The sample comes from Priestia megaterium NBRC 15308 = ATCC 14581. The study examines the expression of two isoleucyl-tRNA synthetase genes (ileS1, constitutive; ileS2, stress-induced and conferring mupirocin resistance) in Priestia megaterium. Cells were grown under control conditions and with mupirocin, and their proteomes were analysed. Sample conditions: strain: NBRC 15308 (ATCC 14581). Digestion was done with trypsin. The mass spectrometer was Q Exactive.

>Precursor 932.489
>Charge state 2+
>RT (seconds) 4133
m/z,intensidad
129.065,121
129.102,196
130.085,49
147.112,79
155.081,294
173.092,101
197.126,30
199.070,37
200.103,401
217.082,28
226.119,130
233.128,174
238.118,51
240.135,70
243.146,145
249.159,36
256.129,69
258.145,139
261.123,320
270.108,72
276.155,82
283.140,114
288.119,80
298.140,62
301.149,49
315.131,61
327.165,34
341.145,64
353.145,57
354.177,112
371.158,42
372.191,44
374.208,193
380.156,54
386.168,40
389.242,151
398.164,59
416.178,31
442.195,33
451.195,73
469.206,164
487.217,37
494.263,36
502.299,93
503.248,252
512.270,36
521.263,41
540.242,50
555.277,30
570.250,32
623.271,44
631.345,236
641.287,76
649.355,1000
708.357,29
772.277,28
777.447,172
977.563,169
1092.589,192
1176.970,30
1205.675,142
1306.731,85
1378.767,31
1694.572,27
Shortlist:
  AGAATDATIDSLKPYLEK, 98%
Modified residues: none; Calculated mass: 1862.9626 Da; Matched intensity: 77%; Cleavages seen: 13 of 17; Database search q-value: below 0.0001; Species: Priestia megaterium; Measured neutral mass: 1862.963 Da; Order taken from the database: A1-G2, A4-T5, S11-L12, P14-Y15
Peak assignments: 129.07 b2, 129.10 y1-H2O, 130.09 y1-NH3, 147.11 y1, 155.08 internal AT-H2O, 173.09 internal AT, 199.07 internal TD-H2O, 200.10 b3, 217.08 internal TD, 233.13 internal PY-CO, 258.15 y2-H2O, 261.12 internal PY, 270.11 internal ATD-H2O, 276.16 y2, 288.12 internal ATD, 301.15 internal GAAT, 354.18 b5-H2O, 372.19 b5, 374.21 internal PYL, 389.24 y3, 469.21 b6-H2O, 487.22 b6, 502.30 internal LKPY, 503.25 internal PYLE, 540.24 b7-H2O, 631.35 y5-H2O, 641.29 b8-H2O, 649.36 y5, 777.45 y6, 977.56 y8, 1092.59 y9, 1205.68 y10, 1306.73 y11